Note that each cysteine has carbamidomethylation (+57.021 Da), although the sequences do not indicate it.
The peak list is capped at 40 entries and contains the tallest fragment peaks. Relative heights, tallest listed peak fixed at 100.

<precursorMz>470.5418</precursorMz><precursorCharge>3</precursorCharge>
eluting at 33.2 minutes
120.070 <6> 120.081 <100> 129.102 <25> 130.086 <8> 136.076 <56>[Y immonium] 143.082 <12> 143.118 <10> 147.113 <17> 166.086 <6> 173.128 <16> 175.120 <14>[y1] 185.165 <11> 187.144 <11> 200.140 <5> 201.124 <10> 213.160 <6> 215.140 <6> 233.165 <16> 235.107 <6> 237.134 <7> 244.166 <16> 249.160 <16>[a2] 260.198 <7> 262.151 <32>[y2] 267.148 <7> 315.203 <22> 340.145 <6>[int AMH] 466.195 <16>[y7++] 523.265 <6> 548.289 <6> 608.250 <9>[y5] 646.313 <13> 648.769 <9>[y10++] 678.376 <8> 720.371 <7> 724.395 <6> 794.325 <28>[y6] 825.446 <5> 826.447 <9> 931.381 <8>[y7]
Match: IYAMHWACDSR (secure)
Mass error: +1.4 ppm; Bonds covered: 6 of 10; Precursor neutral mass: 1408.604 Da

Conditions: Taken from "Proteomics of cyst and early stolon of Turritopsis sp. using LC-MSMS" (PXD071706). Recorded for this sample: organism: Turritopsis sp; material: early stolon; treatment: mechanical injury. Digested with trypsin. The peptide ions were fragmented by HCD; the mass spectrometer was LTQ Orbitrap.